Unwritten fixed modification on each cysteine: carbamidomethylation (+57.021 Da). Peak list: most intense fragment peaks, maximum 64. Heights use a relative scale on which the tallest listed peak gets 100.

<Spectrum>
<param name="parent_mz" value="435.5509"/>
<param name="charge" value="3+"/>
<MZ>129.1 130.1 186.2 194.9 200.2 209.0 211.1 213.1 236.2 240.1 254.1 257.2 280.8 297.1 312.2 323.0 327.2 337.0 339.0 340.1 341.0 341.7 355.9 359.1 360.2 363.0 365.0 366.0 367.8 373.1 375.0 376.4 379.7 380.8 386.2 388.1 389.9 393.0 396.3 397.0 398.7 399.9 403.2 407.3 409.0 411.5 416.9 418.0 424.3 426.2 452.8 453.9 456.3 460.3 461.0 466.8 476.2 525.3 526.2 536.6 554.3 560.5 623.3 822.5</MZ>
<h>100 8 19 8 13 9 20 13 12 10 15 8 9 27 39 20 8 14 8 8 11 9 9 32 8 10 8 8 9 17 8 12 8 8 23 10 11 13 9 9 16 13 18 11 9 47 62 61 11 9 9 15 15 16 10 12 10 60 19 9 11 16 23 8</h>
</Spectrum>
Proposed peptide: AGKEPAKPS[+79.9663]PSR - probable
Mods: phosphorylation on S9; Formula: C52H90N17O20P; Calculated monoisotopic mass: 1303.6286 Da; Precursor mass error: +1.8 ppm; Matched intensity: 33%; Cleavages seen: 8 of 11; Protein: RalA-binding protein 1 (RALBP1, Q15311); Residues: 637-648; Species: Homo sapiens; Precursor neutral mass: 1303.631 Da; Order taken from the database: A1-G2, P10-R12
Fragment matches:
m/z 129.1: b2
m/z 411.5: y8-H3PO4 2+ or y7 2+
m/z 312.2: y5 2+
m/z 359.1: y3
m/z 623.3: y5
m/z 386.2: b4
m/z 526.2: y4
m/z 460.3: y8 2+
m/z 376.4: y6 2+
m/z 554.3: b6
m/z 341.7: b7 2+
m/z 360.2: y3 isotope
m/z 257.2: b3
m/z 822.5: y7

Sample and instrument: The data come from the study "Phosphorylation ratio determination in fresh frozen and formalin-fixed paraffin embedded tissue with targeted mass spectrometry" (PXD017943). This one is from Homo sapiens. Sample details: material: fresh frozen brain tissue; clinical group: normal brain. The instrument was Orbitrap Fusion Lumos. Expect fragment mass errors of up to 0.5 m/z.